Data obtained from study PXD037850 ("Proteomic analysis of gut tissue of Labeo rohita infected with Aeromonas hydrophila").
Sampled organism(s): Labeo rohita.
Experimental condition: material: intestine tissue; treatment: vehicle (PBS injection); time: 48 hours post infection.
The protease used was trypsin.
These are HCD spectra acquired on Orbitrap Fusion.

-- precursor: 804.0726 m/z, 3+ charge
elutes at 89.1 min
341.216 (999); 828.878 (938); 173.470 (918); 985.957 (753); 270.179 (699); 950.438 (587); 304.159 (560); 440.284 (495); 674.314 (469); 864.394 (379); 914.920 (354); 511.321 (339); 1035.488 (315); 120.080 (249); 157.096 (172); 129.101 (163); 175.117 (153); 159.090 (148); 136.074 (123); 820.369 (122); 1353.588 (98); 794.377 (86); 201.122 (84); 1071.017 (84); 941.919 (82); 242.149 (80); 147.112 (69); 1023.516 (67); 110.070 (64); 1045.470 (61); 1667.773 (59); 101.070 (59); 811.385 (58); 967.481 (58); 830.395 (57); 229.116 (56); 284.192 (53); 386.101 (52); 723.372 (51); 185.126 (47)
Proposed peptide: (+43.01)-LLAVAATAPPDAPNRDEVFDER
Conf.: high
Other candidates: none in contention
Elemental formula: C104H164N30O36 | Calculated mass: 2409.1925 Da | Precursor mass error: +1.5 ppm | Backbone bonds with an ion: 11 of 21 | Neutral mass: 2409.196 Da | Order not shown by the fragments: P9-D11, A12-D20
Labelled peaks:
F immonium	120.080
a1	129.101
b1	157.096
y1	175.117
int. LA	185.126
int. EV-CO	201.122
int. EV	229.116
int. AVA	242.149
b2	270.179
y2	304.159
b3	341.216
b4	440.284
b5	511.321
y11(2+)	674.314
y14-NH3(2+)	820.369
y14(2+)	828.878
y15(2+)	864.394
y16(2+)	914.920
y17-NH3(2+)	941.919
y17(2+)	950.438
y18(2+)	985.957
y19(2+)	1035.488
y20(2+)	1071.017